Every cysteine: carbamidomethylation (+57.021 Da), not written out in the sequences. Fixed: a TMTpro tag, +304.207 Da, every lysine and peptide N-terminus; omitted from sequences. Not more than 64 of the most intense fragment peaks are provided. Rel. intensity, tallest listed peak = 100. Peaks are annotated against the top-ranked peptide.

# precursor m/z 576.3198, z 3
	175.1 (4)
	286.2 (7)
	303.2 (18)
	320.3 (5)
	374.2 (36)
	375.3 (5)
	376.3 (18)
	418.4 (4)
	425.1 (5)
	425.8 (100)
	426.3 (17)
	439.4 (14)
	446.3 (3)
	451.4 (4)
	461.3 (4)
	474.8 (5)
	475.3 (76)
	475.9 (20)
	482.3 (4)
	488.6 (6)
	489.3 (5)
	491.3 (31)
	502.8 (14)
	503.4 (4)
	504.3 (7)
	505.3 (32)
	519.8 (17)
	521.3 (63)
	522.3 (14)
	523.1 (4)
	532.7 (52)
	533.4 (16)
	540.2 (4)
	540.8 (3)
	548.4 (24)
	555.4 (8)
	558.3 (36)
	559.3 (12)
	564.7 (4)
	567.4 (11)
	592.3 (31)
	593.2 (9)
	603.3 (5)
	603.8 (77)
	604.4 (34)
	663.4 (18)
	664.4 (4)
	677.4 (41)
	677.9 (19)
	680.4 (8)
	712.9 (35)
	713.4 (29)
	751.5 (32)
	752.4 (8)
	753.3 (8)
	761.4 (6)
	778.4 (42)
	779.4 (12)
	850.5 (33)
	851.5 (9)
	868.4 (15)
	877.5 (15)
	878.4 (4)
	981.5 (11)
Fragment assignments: {"175.1": "y1 +R", "303.2": "y2 +Q", "374.2": "y3 +A", "521.3": "y4 +F", "592.3": "y5 +A", "663.4": "y6 +A", "778.4": "y7 +D", "877.5": "y8 +V", "439.4": "y8++", "533.4": "b2 +EV", "680.4": "b3 +F", "751.5": "b4 +A", "376.3": "b4++", "850.5": "b5 +V", "475.3": "b6++ +V", "532.7": "b7++ +D", "603.8": "b9++ +AA", "677.4": "b10++ +F", "712.9": "b11++ +A", "286.2": "y2-NH3", "504.3": "y4-NH3", "505.3": "a2", "375.3": "y3 M+1", "522.3": "y4 M+1", "593.2": "y5 M+1", "664.4": "y6 M+1", "752.4": "b4 M+1", "779.4": "y7 M+1", "851.5": "b5 M+1", "878.4": "y8 M+1"}
Best match: EVFAVVDAAFAQR
Match confidence: 0.99
Alternatives: none found
Formula: C73[13C]7H124N18[15N]2O22 | Calculated monoisotopic mass: 1725.9375 Da | Cleavages seen: 11 of 12 | From protein: Ribosomal RNA small subunit methyltransferase A (rsmA, A0ABY3X0T4) | Location: 234-246 | Organism: Streptomyces formicae | Neutral mass: 1725.938 Da | Order taken from the database: E1-V2

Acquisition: In terms of species, the sample is from Streptomyces formicae. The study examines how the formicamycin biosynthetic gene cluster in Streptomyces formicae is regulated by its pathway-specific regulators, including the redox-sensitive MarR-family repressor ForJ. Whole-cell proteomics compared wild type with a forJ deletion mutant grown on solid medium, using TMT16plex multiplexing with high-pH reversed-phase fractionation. Experimental condition: material: whole-cell biomass; medium: SFM agar; time: 5 days growth. The sample was digested using trypsin. The measurements used Orbitrap Eclipse as the mass spectrometer and CID for fragmentation. Low-resolution MS/MS; allow 0.5 m/z on fragment masses.